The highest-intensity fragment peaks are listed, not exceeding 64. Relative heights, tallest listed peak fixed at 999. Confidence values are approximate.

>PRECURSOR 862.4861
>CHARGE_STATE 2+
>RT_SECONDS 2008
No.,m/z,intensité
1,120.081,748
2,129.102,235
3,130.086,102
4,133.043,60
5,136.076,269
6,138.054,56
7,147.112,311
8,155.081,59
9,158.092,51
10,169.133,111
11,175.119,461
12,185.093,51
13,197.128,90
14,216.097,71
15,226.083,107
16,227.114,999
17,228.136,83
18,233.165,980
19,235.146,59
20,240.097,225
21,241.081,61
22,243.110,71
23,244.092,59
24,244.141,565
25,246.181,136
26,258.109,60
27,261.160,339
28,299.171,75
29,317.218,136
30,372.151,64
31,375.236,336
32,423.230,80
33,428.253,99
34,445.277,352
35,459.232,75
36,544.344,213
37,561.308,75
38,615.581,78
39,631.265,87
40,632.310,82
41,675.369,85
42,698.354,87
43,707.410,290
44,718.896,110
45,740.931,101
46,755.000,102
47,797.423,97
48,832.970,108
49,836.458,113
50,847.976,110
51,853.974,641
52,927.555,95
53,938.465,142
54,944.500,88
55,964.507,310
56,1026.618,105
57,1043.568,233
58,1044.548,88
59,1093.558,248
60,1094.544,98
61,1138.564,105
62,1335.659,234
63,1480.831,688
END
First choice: SRPVLQVFVHGESLR [99%]
Elemental formula: C77H126N24O21 | Calculated mass: 1722.9529 Da | Mass error: +2.7 ppm | Bonds covered: 9 of 14 | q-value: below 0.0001 | Precursor neutral mass: 1722.958 Da | Residues the ladder does not order: S1-R2, P3-Q6, G11-E12
Assignments: imm(F) = 120.081, y1-NH3 = 158.092, int. PV-CO = 169.133, y1 = 175.119, int. PV = 197.128, b2-NH3 = 227.114, int. QV = 228.136, b2 = 244.141, y3 = 375.236, b4-NH3 = 423.230, y5 = 561.308, b12++ = 675.369, y6 = 698.354, b13++ = 718.896, y13++ = 740.931, y7 = 797.423, precursor-NH3++ = 853.974, b8 = 927.555, y8 = 944.500, b9 = 1026.618, y9 = 1043.568, y13 = 1480.831

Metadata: Sample from Mus musculus. Sample details: strain: GAN-KP gastric cancer cells; material: extracellular vesicles from conditioned medium. The proteins were cleaved with trypsin. Spectra were acquired on Q Exactive.